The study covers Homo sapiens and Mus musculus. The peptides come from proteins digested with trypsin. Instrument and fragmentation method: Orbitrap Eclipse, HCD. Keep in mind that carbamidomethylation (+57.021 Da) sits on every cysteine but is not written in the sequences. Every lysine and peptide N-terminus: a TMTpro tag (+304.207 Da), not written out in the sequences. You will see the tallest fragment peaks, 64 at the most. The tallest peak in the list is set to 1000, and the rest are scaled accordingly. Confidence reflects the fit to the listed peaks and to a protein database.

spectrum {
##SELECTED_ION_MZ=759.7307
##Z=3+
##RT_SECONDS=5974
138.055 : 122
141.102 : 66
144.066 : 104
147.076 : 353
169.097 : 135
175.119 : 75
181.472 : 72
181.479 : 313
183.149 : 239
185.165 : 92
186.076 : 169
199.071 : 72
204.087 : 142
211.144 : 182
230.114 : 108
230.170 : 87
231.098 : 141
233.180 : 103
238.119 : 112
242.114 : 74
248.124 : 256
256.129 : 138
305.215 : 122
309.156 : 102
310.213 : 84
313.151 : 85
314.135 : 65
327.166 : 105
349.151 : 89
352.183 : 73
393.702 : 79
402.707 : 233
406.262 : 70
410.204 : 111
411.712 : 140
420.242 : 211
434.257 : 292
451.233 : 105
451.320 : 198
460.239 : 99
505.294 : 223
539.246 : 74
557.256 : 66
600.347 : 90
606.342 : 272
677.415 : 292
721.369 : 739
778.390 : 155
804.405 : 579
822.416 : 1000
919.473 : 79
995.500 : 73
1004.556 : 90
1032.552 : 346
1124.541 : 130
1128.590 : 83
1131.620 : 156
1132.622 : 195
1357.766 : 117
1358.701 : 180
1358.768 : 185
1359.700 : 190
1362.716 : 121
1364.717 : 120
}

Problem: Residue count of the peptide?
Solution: It has 19 residues.

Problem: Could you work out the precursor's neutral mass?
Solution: A neutral mass of 2276.170 Da follows from (m/z − 1.00728) × 3.

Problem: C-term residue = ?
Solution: Glutamine, written Q.

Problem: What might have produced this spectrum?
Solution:
  EATDTPIVIQPASATETTQ (0.99)

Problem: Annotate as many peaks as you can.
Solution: 147.076 is y_1, 248.124 is y_2, 434.257 is b_1, 505.294 is b_2, 606.342 is b_3, 721.369 is b_4, 822.416 is b_5, 919.473 is b_6, 1032.552 is b_7, 1131.620 is b_8, 230.114 is y_2-18, 231.098 is y_2-17, 804.405 is b_5-18, 406.262 is a_1, 1004.556 is a_7, 141.102 is internal PA-28, 169.097 is internal PA, 183.149 is internal PI-28, 211.144 is internal PI, 238.119 is internal PAS-18, 256.129 is internal PAS, 310.213 is internal PIV, 314.135 is internal DTP, 327.166 is internal PASA, 557.256 is internal PASATE, 305.215 is tag ion, 1132.622 is b_8 13C